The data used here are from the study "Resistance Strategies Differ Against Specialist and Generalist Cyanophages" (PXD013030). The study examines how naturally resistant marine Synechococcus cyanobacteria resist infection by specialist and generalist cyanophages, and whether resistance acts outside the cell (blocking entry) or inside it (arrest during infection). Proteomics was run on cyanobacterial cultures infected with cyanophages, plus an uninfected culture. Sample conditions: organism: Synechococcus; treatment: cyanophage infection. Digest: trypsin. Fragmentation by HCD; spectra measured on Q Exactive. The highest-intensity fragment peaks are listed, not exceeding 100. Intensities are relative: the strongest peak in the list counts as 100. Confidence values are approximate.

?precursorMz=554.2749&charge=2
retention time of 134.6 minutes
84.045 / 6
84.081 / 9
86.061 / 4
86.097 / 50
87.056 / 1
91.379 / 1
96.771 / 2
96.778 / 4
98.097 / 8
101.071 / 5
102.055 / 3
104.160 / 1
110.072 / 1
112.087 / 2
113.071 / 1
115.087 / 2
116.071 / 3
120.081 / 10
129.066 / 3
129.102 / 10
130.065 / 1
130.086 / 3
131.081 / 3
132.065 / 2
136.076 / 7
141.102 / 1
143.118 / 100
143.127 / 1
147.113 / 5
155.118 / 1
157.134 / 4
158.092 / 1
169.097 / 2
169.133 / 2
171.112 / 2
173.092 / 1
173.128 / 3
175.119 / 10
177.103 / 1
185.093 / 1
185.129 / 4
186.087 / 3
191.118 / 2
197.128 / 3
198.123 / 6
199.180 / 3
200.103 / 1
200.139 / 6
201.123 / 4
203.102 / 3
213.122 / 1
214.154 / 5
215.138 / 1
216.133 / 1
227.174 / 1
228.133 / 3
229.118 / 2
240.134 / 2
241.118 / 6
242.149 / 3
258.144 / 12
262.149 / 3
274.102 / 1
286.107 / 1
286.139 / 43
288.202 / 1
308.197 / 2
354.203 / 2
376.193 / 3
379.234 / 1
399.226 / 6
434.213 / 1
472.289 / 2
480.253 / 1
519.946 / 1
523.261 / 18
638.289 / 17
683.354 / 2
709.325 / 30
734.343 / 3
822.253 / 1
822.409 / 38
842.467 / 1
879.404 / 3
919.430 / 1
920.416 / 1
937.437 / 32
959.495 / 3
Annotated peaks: 175.119 = y1 +R; 262.149 = y2 +S; 376.193 = y3 +N; 523.261 = y4 +F; 638.289 = y5 +D; 709.325 = y6 +A; 822.409 = y7 +L; 937.437 = y8 +D; 171.112 = b1 +(cam)-I; 286.139 = b2 +D; 399.226 = b3 +L; 158.092 = y1-NH3; 919.430 = y8-H2O; 920.416 = y8-NH3; 143.118 = a1; 258.144 = a2; 157.134 = internal LA-CO; 185.129 = internal LA; 201.123 = internal DL-CO; 229.118 = internal DL; 86.097 = Imm-L/I; 87.056 = Imm-N; 112.087 = Imm-R-NH3; 120.081 = Imm-F
Candidate: (cam)-IDLADFNSR (80%)